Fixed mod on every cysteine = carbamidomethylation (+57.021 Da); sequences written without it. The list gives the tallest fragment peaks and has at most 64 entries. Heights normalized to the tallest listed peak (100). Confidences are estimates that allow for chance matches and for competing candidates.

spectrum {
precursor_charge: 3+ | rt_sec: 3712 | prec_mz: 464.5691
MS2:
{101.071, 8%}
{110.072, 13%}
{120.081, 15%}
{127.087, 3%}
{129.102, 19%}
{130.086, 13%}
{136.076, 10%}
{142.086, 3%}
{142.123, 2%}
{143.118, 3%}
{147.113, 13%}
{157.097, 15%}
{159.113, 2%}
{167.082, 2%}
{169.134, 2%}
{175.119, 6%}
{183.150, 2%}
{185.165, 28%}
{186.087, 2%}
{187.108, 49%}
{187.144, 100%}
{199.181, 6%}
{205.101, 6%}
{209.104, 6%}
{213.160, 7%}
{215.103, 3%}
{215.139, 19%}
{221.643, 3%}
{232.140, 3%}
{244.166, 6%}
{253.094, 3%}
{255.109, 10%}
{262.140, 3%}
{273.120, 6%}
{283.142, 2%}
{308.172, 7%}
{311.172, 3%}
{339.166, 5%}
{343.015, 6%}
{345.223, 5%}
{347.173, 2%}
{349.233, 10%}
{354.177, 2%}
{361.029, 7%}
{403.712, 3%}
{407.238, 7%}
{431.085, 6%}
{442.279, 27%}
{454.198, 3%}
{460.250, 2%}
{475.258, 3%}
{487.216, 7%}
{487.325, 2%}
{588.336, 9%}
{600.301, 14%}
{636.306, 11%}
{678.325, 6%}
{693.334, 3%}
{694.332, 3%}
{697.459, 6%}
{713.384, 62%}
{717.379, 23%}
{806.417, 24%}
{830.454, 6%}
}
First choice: DVANSVPSFGDRK - high
Formula: C59H94N18O21 | Share of listed intensity explained: 22% | Backbone bonds with an ion: 5 of 12 | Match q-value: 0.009 | Species: Helicobacter pylori | Observed mass: 1390.685 Da | Order not shown by the fragments: D1-V2, A3-S5, P7-F9, G10-R12
Assignments: 187.108 (a2), 806.417 (y7), 129.102 (y1-H2O), 120.081 (imm(F)), 130.086 (y1-NH3), 147.113 (y1), 487.216 (b5), 475.258 (y4), 403.712 (y7^2), 215.103 (b2)

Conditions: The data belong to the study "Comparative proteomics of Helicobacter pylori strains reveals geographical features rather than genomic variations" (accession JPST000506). Experimental condition: organism: Helicobacter pylori. Peptides were produced with trypsin as the protease.